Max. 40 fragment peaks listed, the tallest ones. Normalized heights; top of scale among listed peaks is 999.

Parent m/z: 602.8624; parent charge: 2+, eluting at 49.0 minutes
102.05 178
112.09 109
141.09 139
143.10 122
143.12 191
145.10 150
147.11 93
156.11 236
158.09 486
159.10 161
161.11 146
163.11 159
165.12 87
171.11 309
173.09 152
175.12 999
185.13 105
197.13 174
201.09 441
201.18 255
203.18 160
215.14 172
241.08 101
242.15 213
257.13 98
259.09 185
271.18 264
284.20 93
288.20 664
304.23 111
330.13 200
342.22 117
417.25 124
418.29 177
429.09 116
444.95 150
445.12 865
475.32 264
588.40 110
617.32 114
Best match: (itraq8)-IGLAEEIR
Posterior probability: 99%
PTMs: an iTRAQ 8-plex tag on the N-terminus
Mass error: -2.3 ppm
Explained intensity: 43%
Backbone bonds with an ion: 6 of 7
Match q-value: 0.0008
Protein: Acetyl-CoA carboxylase 1 (Acaca, P11497)
Identified fragments:
102.05 178 Imm-E
112.09 109 Imm-R-NH3
141.09 139 unassigned
143.10 122 unassigned
143.12 191 unassigned
145.10 150 unassigned
147.11 93 unassigned
156.11 236 unassigned
158.09 486 y(1)-NH3
159.10 161 unassigned
161.11 146 unassigned
163.11 159 unassigned
165.12 87 unassigned
171.11 309 unassigned
173.09 152 unassigned
175.12 999 y(1)
185.13 105 unassigned
197.13 174 unassigned
201.09 441 unassigned
201.18 255 unassigned
203.18 160 unassigned
215.14 172 unassigned
241.08 101 unassigned
242.15 213 int GLA
257.13 98 unassigned
259.09 185 unassigned
271.18 264 y(2)-NH3
284.20 93 unassigned
288.20 664 y(2)
304.23 111 unassigned
330.13 200 int AEE
342.22 117 unassigned
417.25 124 y(3)
418.29 177 b(1)
429.09 116 unassigned
444.95 150 unassigned
445.12 865 unassigned
475.32 264 b(2)
588.40 110 b(3)
617.32 114 y(5)

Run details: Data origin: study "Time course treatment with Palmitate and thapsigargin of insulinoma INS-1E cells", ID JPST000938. Biological source: Rattus rattus. Sample details: material: INS-1E insulinoma cells; strain: INS-1E. Digestion enzyme: trypsin. Setup: LTQ Orbitrap Velos, HCD.